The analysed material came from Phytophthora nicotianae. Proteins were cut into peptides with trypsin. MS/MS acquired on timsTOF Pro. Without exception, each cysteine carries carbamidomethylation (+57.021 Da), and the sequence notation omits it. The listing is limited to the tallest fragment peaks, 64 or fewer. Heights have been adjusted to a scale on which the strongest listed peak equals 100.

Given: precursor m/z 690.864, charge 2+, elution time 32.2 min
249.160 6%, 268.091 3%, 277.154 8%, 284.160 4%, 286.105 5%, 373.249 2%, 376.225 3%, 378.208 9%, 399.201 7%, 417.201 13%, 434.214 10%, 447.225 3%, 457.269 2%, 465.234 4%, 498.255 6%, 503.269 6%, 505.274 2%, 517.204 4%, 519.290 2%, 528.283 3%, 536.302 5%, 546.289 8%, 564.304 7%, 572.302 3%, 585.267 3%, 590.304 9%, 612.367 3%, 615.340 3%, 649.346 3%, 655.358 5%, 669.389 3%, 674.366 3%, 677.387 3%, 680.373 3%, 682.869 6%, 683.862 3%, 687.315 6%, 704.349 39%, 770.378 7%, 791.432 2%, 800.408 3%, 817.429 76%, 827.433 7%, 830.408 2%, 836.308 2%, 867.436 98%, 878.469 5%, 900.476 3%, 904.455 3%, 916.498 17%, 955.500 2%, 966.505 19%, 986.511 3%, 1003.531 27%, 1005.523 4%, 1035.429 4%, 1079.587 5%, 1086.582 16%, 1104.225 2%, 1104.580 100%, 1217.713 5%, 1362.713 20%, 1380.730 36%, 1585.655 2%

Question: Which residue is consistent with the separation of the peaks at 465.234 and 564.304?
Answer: For a gap of 99.070, the match is valine (V), with residue mass 99.068.

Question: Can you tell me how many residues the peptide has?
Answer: A total of 12 residues.

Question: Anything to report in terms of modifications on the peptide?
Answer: No reportable modification.

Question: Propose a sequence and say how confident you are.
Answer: YITSVLNSWAAR, 99%

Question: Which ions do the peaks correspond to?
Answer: y4 at 503.269 | y5 at 590.304 | y6 at 704.349 | y7 at 817.429 | y8 at 916.498 | y9 at 1003.531 | y10 at 1104.580 | b2 at 277.154 | b3 at 378.208 | b4 at 465.234 | b5 at 564.304 | b6 at 677.387 | b7 at 791.432 | b8 at 878.469 | y5-H2O at 572.302 | y6-NH3 at 687.315 | y7-NH3 at 800.408 | y9-NH3 at 986.511 | y10-H2O at 1086.582 | b4-H2O at 447.225 | b5-H2O at 546.289 | a2 at 249.160 | p at 1380.730

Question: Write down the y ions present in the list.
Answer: y4, y5, y6, y7, y8, y9 and y10.

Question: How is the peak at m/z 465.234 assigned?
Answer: At m/z 465.234 the ion is b4, which denotes the first 4 residues (YITS), charge 1+.